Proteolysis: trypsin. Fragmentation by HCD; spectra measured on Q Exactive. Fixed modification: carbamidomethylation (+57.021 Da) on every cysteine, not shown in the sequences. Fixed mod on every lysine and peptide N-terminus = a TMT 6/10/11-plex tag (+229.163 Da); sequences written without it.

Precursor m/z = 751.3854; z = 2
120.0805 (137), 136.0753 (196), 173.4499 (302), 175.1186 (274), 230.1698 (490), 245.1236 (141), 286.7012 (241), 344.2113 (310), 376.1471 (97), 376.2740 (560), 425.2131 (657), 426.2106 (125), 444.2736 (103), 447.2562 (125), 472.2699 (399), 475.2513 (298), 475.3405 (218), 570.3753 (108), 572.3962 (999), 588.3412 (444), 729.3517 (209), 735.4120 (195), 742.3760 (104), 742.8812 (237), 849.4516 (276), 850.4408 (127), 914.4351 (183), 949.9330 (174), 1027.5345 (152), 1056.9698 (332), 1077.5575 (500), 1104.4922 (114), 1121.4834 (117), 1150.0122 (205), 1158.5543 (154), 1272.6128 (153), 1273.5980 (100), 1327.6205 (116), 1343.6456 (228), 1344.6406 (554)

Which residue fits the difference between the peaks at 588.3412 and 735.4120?
The gap is 147.0708, which matches phenylalanine (F), residue mass 147.0684.

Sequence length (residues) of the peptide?
Peptide length = 10 residues.

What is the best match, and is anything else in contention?
1. NMLFNIDYSR	confident

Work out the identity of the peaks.
120.08: immonium F; 136.08: immonium Y; 175.12: y1; 230.17: whole tag; 245.12: y2-NH3; 344.21: b1; 425.21: y3; 447.26: a2; 475.25: b2; 588.34: b3; 735.41: b4; 742.38: precursor-H2O++; 742.88: precursor-NH3++; 849.45: b5; 914.44: y7; 1027.53: y8; 1077.56: b7; 1158.55: y9

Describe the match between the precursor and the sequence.
Expected m/z 751.3872; deviation -2.4 ppm.

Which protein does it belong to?
Pentatricopeptide repeat-containing protein At1g26460, mitochondrial (At1g26460, Q9FZD1), residues 615 to 624; the same sequence is also encoded elsewhere (other genes: 3).